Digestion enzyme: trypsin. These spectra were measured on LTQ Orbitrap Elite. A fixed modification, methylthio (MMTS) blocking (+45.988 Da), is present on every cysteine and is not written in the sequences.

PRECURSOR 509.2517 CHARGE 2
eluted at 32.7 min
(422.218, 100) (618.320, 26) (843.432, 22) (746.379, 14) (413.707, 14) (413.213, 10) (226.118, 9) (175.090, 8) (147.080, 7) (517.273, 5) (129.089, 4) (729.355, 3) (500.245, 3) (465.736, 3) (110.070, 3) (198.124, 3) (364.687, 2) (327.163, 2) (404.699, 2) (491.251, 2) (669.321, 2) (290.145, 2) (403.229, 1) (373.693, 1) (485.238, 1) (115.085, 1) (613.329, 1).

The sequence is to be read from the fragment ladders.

With m/z 509.2517 and charge 2+, the precursor has a neutral mass of 1016.489 Da.

The y series is read from the C-terminus and starts from water plus a proton (19.018):
y2 290.145: +271.127 = tentatively D + R, order unknown
y3 403.229: +113.084 = L/I
y4 517.273: +114.044 = N
y5 618.320: +101.047 = T
y6 746.379: +128.059 = Q
y7 843.432: +97.053 = P
MH+ - last y ion: 174.06 = a mass that would fit S + S

So far the sequence reads [gap 174.06]PQTNL[gap 271.127], with masses in place of the unread parts. L = Leu or Ile.

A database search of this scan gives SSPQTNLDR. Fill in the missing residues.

174.06 Da is SS, whose residues add up to 174.064.
271.127 Da is DR, whose residues add up to 271.128.
Total: 1016.489 Da calculated, 1016.489 Da from the precursor.

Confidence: 0.99
Peak identities: 198.124 internal PQ-28, 226.118 internal PQ, 290.145 y2, 364.687 y6-18(2+), 373.693 y6(2+), 403.229 y3, 413.213 y7-18(2+), 413.707 y7-17(2+), 422.218 y7(2+), 465.736 y8(2+), 500.245 precursor-18(2+), 517.273 y4, 618.320 y5, 669.321 internal PQTNLD, 729.355 y6-17, 746.379 y6, 843.432 y7